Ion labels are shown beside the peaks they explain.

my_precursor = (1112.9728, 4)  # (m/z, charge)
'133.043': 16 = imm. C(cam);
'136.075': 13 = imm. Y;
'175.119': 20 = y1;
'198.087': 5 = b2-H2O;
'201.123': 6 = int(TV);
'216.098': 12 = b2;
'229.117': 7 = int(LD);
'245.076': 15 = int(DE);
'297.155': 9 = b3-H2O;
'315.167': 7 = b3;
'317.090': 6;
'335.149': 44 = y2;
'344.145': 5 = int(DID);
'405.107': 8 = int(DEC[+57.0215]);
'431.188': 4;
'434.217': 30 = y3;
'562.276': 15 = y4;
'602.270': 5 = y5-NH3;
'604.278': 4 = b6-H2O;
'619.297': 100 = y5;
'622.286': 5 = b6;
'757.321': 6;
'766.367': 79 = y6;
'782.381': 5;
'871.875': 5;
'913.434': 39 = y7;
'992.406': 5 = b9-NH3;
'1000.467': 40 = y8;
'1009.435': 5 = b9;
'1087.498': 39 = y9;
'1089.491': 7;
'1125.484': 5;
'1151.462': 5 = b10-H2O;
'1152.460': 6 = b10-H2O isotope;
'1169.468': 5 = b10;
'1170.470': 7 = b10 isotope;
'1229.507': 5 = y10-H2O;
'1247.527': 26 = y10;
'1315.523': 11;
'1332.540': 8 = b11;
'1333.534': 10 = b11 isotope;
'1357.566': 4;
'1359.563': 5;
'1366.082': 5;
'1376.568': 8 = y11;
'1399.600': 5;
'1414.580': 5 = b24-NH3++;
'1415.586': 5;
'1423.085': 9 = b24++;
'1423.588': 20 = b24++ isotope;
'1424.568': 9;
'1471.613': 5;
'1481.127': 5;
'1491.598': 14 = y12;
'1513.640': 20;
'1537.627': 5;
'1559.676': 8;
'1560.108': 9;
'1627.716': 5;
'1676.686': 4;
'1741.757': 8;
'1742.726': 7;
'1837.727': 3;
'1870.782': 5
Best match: NTVGSYNC[+57.0215]LC[+57.0215]YPGFELTHNNDC[+57.0215]LDIDEC[+57.0215]SSFFGQVC[+57.0215]R, 90%
Modified residues: carbamidomethylation on C8, carbamidomethylation on C10, carbamidomethylation on C22, carbamidomethylation on C28 and carbamidomethylation on C36
Elemental formula: C187H274N52O65S5
Theoretical neutral mass: 4447.8337 Da
Precursor error: +6.4 ppm
Intensity explained: 80%
Backbone bonds with an ion: 19 of 36
Source protein: Fibrillin-2 (FBN2, P35556)
Location: 1950-1986
Species: Homo sapiens
Order not shown by the fragments: N1-T2, G4-Y6, N7-L9, P12-D24

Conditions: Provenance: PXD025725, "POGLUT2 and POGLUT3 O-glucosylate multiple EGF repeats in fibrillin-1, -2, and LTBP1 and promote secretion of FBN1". The analysed material came from Homo sapiens. Experimental condition: strain: HEK293T; material: recombinant protein purified from conditioned medium; genotype: wild type; protein: FBN2 C-terminal fragment. Proteolysis: trypsin. The measurements used Q Exactive as the mass spectrometer and HCD for fragmentation.